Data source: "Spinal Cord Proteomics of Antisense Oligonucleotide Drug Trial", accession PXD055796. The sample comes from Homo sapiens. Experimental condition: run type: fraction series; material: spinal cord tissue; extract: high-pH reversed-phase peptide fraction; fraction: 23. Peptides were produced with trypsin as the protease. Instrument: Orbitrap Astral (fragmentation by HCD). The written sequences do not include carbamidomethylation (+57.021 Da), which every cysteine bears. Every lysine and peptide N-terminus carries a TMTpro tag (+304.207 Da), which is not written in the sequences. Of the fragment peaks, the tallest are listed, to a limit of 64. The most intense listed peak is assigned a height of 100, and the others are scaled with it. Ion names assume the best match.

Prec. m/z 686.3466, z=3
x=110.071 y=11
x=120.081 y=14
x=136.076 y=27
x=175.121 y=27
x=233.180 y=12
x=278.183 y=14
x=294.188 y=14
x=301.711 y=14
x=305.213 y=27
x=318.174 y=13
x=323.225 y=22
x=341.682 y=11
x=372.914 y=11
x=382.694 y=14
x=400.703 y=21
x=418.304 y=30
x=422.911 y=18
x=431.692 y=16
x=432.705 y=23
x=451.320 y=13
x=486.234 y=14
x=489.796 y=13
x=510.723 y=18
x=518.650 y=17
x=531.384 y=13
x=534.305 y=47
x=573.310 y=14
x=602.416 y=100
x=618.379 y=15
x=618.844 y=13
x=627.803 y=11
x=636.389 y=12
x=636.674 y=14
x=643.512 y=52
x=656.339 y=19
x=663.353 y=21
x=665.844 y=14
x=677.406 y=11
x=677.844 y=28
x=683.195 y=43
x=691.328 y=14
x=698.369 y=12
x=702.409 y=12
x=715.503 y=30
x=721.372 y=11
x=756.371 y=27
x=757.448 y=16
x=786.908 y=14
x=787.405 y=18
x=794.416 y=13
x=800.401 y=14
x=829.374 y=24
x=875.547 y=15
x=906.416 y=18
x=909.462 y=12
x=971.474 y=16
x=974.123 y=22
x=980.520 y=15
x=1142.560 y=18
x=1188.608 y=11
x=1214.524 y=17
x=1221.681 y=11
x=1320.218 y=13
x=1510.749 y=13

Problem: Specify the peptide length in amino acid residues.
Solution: Its length is 14 residues.

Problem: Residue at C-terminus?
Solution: Arginine, symbol R.

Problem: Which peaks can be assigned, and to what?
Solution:
  175.121 y1
  432.705 y6^2+
  418.304 b1
  531.384 b2
  602.416 b3
  715.503 b4
  875.547 b5
  665.844 b9^2+
  786.908 b11^2+
  534.305 y4-CH4SO
  800.401 y6-CH4SO
  400.703 y6-CH4SO^2+
  971.474 y8-CH4SO
  721.372 b10-H2O^2+
  110.071 immonium H
  136.076 immonium Y
  305.213 tag ion
  787.405 b11^2+ iso1

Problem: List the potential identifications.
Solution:
* ILALCM[Oxidation]GNHELYM[Oxidation]R, confident, 99%

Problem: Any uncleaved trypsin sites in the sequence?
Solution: None.

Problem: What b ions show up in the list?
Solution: b1, b2, b3, b4, b5, b9 and b11.

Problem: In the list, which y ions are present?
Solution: y1 and y6.